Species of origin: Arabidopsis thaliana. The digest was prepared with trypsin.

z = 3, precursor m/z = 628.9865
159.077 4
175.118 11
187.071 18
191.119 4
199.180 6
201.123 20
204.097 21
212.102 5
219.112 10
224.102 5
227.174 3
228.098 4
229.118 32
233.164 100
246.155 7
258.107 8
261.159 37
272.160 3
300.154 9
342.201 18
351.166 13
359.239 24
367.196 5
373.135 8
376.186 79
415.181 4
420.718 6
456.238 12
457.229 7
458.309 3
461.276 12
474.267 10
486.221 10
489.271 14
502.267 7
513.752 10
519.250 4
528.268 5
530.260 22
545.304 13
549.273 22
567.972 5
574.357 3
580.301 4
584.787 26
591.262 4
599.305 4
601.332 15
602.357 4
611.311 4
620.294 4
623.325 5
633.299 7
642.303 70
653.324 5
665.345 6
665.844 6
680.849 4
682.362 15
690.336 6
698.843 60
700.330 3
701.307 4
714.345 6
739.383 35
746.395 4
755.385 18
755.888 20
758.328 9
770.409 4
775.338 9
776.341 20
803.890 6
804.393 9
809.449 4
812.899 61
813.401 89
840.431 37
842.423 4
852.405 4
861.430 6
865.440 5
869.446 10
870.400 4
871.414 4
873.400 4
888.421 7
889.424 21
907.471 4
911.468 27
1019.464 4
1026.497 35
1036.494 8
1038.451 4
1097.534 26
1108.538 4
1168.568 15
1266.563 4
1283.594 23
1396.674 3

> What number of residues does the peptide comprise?
The peptide is 18 residues long.

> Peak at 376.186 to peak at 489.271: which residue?
Observed 113.085, residue mass 113.084, matched to leucine or isoleucine (L/I).

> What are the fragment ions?
internal TG 159.077
y1 175.118
internal DA 187.071
internal LI-CO 199.180
internal LD-CO 201.123
internal LI 227.174
internal LD 229.118
a2 233.164
y2 246.155
internal DAA 258.107
b2 261.159
internal IDA 300.154
internal LDL 342.201
y3 359.239
internal DAAD 373.135
b3 376.186
y8^2 420.718
y9^2 456.238
internal DLID 457.229
a4 461.276
y4 474.267
b4 489.271
y10^2 513.752
y5 545.304
y11^2 549.273
a5 574.357
y12^2 584.787
b5 602.357
y13-H2O^2 633.299
y13^2 642.303
y6 682.362
y14-NH3^2 690.336
y14^2 698.843
y7 739.383
y15^2 755.385
y15^2 13C 755.888
b7-H2O 770.409
y16-H2O^2 803.890
y16-NH3^2 804.393
y16^2 812.899
y16^2 13C 813.401
y8 840.431
y17^2 869.446
y9 911.468
y10 1026.497
y11 1097.534
y12 1168.568
y13-NH3 1266.563
y13 1283.594
y14 1396.674

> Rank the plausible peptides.
1. FLDLIDAADATGHADIAR, high, 99%